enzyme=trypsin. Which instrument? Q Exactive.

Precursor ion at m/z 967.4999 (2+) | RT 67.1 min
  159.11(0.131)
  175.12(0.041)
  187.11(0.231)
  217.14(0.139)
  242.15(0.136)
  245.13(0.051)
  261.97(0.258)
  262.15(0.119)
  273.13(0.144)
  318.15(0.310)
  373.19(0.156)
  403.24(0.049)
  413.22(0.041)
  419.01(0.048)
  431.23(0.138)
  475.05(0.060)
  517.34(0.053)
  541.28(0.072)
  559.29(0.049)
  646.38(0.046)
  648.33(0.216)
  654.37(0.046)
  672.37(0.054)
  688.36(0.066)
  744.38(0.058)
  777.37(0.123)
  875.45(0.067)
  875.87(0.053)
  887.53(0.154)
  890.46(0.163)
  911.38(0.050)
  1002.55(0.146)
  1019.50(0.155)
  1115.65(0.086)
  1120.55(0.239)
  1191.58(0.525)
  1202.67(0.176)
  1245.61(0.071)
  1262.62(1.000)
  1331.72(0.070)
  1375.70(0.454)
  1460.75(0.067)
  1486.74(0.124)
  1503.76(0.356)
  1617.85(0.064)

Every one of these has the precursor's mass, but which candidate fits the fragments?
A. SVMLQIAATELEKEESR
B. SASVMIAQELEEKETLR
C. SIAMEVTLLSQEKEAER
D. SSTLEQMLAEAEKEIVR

Option A. b and y ions matched to peaks: 17 for A, 2 for B, 1 for C and 1 for D.

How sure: firm
Identified fragments: 175.12 y1 | 262.15 y2 | 648.33 y5 | 777.37 y6 | 890.46 y7 | 1019.50 y8 | 1120.55 y9 | 1191.58 y10 | 1262.62 y11 | 1375.70 y12 | 688.36 y12++ | 1503.76 y13 | 187.11 b2 | 318.15 b3 | 431.23 b4 | 559.29 b5 | 672.37 b6 | 1486.74 y13-NH3 | 413.22 b4-H2O | 541.28 b5-H2O | 654.37 b6-H2O | 159.11 a2 | 403.24 a4 | 217.14 ML-CO internal | 242.15 LQ internal | 245.13 ML internal | 373.19 MLQ internal